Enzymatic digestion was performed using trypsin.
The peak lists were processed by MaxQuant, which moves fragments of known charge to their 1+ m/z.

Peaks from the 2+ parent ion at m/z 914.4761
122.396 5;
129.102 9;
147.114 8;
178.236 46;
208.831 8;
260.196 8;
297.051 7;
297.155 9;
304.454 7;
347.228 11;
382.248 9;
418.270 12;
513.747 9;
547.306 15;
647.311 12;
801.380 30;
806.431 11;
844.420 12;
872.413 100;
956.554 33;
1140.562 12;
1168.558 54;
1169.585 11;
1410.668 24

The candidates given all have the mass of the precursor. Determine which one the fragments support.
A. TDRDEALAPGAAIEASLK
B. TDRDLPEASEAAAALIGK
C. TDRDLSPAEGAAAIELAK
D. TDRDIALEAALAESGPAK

Option A.

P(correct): 0.99
Annotation: y(1) at 147.114, y(2) at 260.196, y(3) at 347.228, y(4) at 418.270, y(5) at 547.306, y(10) at 956.554, y(16)(2+) at 806.431, b(7) at 801.380, b(8) at 872.413, b(10)(2+) at 513.747, b(12) at 1168.558, b(14) at 1410.668, y(1)-H2O at 129.102, a(8) at 844.420, a(12) at 1140.562, int APGA at 297.155